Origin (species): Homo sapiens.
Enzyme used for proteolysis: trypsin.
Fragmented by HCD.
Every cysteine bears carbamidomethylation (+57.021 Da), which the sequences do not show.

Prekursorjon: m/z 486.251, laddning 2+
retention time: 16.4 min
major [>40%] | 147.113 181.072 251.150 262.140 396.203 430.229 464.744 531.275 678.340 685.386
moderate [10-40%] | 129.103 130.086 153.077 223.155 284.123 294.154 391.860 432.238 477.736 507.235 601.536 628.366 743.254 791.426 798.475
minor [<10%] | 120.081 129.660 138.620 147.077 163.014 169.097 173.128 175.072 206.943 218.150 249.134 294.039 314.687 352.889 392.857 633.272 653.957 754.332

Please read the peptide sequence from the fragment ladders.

The precursor, m/z 486.251 with charge state 2+, has neutral mass 970.487 Da.

y series, C-terminal end first, starting from the mass of water plus a proton (19.018):
y1 147.113: +128.095 = K
y2 262.140: +115.027 = D
y4 430.229: +168.089 = a gap that could be A + P
y5 531.275: +101.046 = T
y6 678.340: +147.065 = F
y7 791.426: +113.086 = L/I
Whole peptide (MH+) minus the last y ion: 180.07 = H with the terminal +43.01

Series: b; read from: N-terminus; start: a proton (1.007):
b1 181.072: +180.065 = H with the terminal +43.01
b2 294.154: +113.082 = L/I

From these steps alone: [+43.0058]-HLFT<gap 168.089>DK. L stands for leucine or isoleucine, which have the same mass.

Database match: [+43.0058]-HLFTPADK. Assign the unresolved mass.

168.089 Da is PA, whose residues add up to 168.090.
The whole peptide comes to 970.487 Da, against 970.487 measured.

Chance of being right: 99%
Matched peaks: 147.11: y1; 262.14: y2; 430.23: y4; 531.28: y5; 678.34: y6; 791.43: y7; 181.07: b1; 294.15: b2; 129.10: y1-H2O; 130.09: y1-NH3; 153.08: a1; 477.74: parent-NH3^2; 169.10: int PA; 284.12: int PAD; 120.08: immonium F